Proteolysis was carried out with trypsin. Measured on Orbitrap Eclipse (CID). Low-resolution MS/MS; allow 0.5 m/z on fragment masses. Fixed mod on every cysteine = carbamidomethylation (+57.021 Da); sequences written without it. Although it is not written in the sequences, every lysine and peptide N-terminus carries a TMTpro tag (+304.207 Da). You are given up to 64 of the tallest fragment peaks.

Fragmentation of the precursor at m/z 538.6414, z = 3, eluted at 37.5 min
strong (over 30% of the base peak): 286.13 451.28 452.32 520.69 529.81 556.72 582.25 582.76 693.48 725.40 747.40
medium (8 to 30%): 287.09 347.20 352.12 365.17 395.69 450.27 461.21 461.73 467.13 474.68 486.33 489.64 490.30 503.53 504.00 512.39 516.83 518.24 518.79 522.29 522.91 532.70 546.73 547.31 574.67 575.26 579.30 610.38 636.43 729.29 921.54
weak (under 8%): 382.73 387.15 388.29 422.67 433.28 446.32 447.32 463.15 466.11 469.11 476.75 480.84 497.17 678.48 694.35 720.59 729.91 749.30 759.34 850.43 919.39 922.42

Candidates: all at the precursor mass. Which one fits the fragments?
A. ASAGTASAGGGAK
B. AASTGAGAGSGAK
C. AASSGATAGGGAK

C, i.e. AASSGATAGGGAK.

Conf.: confident
Ions assigned: 347.20 = y5 2+ | 382.73 = y6 2+ | 447.32 = b2 | 451.28 = y1 | 461.21 = b8 2+ | 480.84 = b9-H2O 2+ | 489.64 = b9 2+ | 497.17 = y9 2+ | 518.24 = b10 2+ | 522.29 = y2 | 546.73 = b11 2+ | 579.30 = y3 | 582.25 = b12 2+ | 636.43 = y4 | 678.48 = b5 | 693.48 = y5 | 694.35 = y5 13C | 749.30 = b6 | 850.43 = b7 | 921.54 = b8 | 922.42 = b8 13C